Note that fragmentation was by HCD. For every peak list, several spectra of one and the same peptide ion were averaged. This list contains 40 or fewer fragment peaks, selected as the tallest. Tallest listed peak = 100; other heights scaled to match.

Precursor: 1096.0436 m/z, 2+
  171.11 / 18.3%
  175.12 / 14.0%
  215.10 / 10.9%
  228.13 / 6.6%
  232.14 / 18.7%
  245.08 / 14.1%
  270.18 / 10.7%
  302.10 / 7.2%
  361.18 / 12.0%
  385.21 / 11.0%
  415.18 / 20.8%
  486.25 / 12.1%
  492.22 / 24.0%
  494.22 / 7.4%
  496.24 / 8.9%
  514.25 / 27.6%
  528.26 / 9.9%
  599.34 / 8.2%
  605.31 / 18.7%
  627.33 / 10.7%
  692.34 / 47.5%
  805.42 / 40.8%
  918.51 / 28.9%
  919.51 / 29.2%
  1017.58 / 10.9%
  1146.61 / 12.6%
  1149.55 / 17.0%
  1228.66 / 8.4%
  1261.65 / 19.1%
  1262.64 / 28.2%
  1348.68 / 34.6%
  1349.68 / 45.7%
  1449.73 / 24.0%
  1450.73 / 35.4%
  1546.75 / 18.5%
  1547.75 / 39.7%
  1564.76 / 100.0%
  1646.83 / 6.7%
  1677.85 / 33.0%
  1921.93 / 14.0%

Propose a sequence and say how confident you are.
  GLVDEIN(+0.98)TSDEVILSLMEGR (0.99)

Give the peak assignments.
b2 (171.11); y1 (175.12); int. VD (215.10); y2 (232.14); int. DE (245.08); b3 (270.18); y3 (361.18); b4 (385.21); a5 (486.25); y4 (492.22); b5-18 (496.24); b5 (514.25); a6 (599.34); y5 (605.31); b6 (627.33); y6 (692.34); y7 (805.42); y8 (918.51); y8 iso1 (919.51); y9 (1017.58); y10 (1146.61); y11 (1261.65); y11 iso1 (1262.64); y12 (1348.68); y12 iso1 (1349.68); y13 (1449.73); y13 iso1 (1450.73); y14-18 (1546.75); y14 (1564.76); y15 (1677.85)

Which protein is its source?
Probable protease SohB (sohB, P0AG14), residues 289 to 308.

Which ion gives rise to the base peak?
The annotation at m/z 1564.76 is y14, which stands for the last 14 residues (NTSDEVILSLMEGR), charge 1+.

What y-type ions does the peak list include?
y1, y2, y3, y4, y5, y6, y7, y8, y9, y10, y11, y12, y13, y14 and y15.